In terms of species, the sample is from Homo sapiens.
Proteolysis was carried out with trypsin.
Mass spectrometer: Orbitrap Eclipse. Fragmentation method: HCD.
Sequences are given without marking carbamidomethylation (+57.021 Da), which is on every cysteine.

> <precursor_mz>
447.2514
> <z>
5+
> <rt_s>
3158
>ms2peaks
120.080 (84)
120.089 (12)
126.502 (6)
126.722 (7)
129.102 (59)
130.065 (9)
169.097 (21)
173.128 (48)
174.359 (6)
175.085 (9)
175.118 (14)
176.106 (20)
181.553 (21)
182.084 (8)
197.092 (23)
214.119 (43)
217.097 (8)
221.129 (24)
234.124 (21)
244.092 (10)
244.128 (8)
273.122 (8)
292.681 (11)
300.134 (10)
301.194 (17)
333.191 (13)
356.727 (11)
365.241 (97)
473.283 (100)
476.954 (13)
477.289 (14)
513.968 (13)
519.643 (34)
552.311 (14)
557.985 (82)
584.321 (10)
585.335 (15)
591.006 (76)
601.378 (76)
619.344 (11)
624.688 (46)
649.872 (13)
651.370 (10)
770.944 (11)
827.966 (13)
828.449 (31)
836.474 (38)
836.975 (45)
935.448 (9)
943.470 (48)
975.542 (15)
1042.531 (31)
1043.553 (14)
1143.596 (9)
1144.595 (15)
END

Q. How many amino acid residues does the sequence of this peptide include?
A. 19 amino acid residues.

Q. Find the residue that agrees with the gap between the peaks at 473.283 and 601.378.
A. That is a gap of 128.095, so it matches lysine (K) (residue mass 128.095).

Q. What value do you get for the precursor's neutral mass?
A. Evaluating 5 × (m/z − 1.00728) gives 2231.221 Da.

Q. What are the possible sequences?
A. VNFTVDQIRAIMDKKANIR, 99%

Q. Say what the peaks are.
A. imm(F) (120.080), y1 (175.118), b2-17 (197.092), b2 (214.119), internal DQ (244.092), internal DK (244.128), y5-17^2 (292.681), y5^2 (301.194), a3 (333.191), y6-17^2 (356.727), y6^2 (365.241), y4 (473.283), y12^3 (476.954), y12^3+i (477.289), y13^3 (519.643), y14^3 (557.985), y15^3 (591.006), y5 (601.378), y16^3 (624.688), y11-17^2 (649.872), y14^2 (836.474), y14^2+i (836.975), y8 (975.542)

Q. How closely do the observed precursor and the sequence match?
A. The theoretical m/z is 447.2514, which gives an error of -0.1 ppm.

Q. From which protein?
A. Elongation factor 2 (EEF2, P13639), residues 2 to 20.

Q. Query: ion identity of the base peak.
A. For m/z 473.283, the assignment is y4: the last 4 residues (ANIR), charge 1+.